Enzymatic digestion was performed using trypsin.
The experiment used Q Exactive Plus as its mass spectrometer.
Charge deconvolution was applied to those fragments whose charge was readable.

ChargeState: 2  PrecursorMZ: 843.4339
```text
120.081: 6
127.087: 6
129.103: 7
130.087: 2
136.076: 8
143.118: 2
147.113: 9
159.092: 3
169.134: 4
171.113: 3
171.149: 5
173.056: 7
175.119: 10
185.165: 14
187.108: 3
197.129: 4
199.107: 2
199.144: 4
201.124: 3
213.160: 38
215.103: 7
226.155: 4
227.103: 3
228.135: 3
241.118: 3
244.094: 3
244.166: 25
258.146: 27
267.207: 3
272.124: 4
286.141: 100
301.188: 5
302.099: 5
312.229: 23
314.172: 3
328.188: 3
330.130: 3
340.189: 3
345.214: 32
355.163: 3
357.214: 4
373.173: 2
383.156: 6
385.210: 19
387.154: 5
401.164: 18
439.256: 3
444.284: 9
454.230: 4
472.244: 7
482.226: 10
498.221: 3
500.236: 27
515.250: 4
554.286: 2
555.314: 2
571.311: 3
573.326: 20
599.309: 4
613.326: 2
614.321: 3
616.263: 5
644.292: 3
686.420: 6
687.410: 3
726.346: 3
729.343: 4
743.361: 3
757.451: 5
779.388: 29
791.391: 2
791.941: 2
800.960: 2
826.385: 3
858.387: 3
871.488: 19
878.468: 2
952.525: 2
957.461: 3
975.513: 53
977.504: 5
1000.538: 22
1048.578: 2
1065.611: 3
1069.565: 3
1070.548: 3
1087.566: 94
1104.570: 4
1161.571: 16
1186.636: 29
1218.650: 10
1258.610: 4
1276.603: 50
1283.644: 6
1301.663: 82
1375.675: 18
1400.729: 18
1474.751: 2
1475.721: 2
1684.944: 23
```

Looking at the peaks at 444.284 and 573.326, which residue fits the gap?
Gap 129.042: glutamate (E), residue mass 129.043.

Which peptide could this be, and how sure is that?
DGLVDVSENAIEVTPK - 99%

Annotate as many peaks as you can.
147.113 = y1 | 244.166 = y2 | 345.214 = y3 | 444.284 = y4 | 573.326 = y5 | 757.451 = y7 | 871.488 = y8 | 1000.538 = y9 | 1087.566 = y10 | 1186.636 = y11 | 1301.663 = y12 | 1400.729 = y13 | 173.056 = b2 | 286.141 = b3 | 385.210 = b4 | 500.236 = b5 | 599.309 = b6 | 129.103 = y1-H2O | 130.087 = y1-NH3 | 226.155 = y2-H2O | 328.188 = y3-NH3 | 555.314 = y5-H2O | 1069.565 = y10-H2O | 1070.548 = y10-NH3 | 1283.644 = y12-H2O | 482.226 = b5-H2O | 258.146 = a3 | 357.214 = a4 | 472.244 = a5 | 571.311 = a6 | 143.118 = int GL-CO | 171.113 = int GL | 185.165 = int LV-CO | 187.108 = int VS | 199.107 = int TP | 201.124 = int VT | 213.160 = int LV | 215.103 = int VD | 244.094 = int EN | 314.172 = int VDV